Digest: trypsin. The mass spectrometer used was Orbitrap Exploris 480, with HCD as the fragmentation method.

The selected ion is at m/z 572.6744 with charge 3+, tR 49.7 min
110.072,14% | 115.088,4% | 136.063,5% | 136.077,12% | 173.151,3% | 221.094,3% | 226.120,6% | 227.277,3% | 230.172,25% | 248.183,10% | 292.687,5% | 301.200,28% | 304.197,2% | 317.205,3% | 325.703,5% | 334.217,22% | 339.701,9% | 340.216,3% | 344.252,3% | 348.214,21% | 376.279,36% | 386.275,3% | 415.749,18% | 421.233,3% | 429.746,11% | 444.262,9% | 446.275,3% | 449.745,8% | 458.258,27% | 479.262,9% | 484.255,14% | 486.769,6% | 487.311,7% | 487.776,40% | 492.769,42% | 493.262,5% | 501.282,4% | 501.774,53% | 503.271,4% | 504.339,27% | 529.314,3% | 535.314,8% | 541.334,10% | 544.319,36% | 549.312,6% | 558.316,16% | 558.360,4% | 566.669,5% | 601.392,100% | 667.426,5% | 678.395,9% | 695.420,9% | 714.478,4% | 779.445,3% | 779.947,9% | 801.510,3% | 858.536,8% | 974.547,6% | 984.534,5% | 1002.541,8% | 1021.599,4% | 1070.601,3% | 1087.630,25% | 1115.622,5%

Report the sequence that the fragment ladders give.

Precursor: m/z 572.6744; charge: 3+; neutral mass: 1715.001 Da.

y fragments, read from the C-terminus, starting with one water and one proton (19.018):
y1 376.279: +357.261 = K(+229.16)
y2 504.339: +128.060 = Q
y3 601.392: +97.053 = P
y4 714.478: +113.086 = L/I
y5 801.510: +87.032 = S
y6 858.536: +57.026 = G
y7 1021.599: +163.063 = Y
Last y ion to MH+: 694.41 = an open gap

Start at 1.007 (a proton) and follow the b series from the N-terminus:
b1 386.275: +385.268 = R with the terminal +229.16
b3 558.360: +172.085 = perhaps A + T (order unknown)
b4 695.420: +137.060 = H
b(n) 1002.541: +307.121 = an open gap
b(n) 1115.622: +113.081 = L/I
Remaining mass between the last b ion and MH+ - H2O: 582.38 = an open gap

The steps fix (tmt)-R<172.085>HYGSLPQK(tmt), where a mass stands for residues that they leave open. Leu and Ile weigh the same, so both are written L.

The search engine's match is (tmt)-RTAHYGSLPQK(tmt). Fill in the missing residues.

172.085 = TA (calculated 172.085)
The whole peptide comes to 1714.988 Da, against 1715.001 measured.

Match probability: 99%
Labelled peaks: H immonium = 110.07, Y immonium = 136.08, int. YG = 221.09, int. PQ = 226.12, intact tag = 230.17, y3-NH3++ = 292.69, y3++ = 301.20, b4-NH3++ = 339.70, b4++ = 348.21, y1+ = 376.28, b1+ = 386.28, b5-NH3++ = 421.23, b5++ = 429.75, b6-NH3++ = 449.75, b6++ = 458.26, y2-NH3+ = 487.31, b7-H2O++ = 492.77, b7-NH3++ = 493.26, b7++ = 501.77, y2+ = 504.34, b3-NH3+ = 541.33, b8-H2O++ = 549.31, b8++ = 558.32, b3+ = 558.36, p-H2O+++ = 566.67, y3+ = 601.39, a4+ = 667.43, b4-NH3+ = 678.40, b4+ = 695.42, y4+ = 714.48, y5+ = 801.51, y6+ = 858.54, a7+ = 974.55, b7-H2O+ = 984.53, b7+ = 1002.54, y7+ = 1021.60, a8+ = 1087.63, b8+ = 1115.62